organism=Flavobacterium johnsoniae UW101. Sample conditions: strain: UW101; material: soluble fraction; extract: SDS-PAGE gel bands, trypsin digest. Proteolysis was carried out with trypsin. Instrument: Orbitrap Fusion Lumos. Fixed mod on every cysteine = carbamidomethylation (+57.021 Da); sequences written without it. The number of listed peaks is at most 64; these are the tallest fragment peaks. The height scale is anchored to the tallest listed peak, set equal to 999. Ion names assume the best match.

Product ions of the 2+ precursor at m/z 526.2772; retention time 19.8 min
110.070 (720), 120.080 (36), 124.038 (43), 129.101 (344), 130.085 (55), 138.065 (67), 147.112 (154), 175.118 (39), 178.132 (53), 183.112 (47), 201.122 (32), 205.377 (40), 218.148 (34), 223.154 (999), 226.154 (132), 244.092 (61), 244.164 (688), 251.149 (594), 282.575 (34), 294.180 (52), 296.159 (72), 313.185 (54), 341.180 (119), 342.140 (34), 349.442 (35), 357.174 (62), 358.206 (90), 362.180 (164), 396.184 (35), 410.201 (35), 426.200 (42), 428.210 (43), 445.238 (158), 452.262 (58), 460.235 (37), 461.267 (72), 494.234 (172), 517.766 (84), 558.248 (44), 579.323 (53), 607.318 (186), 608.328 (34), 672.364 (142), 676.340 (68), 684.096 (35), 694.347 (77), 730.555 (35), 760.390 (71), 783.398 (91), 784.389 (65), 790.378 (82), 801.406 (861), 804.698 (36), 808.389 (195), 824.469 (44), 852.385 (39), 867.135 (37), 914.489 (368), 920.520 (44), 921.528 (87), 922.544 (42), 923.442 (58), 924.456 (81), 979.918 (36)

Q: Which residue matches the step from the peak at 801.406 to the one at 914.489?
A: Gap 113.083: leucine or isoleucine (L/I), residue mass 113.084.

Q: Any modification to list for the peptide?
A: Nope.

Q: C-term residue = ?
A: It is arginine (R).

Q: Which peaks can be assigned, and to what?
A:
175.118	y1
672.364	y6
801.406	y7
914.489	y8
251.149	b2
783.398	y7-18
362.180	b3-18
223.154	a2
517.766	precursor-17^2
110.070	imm H

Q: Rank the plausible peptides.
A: HLETGLPER
Confidence: highly likely

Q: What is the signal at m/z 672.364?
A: The m/z 672.364 peak is y6, meaning the last 6 residues (TGLPER), charge 1+.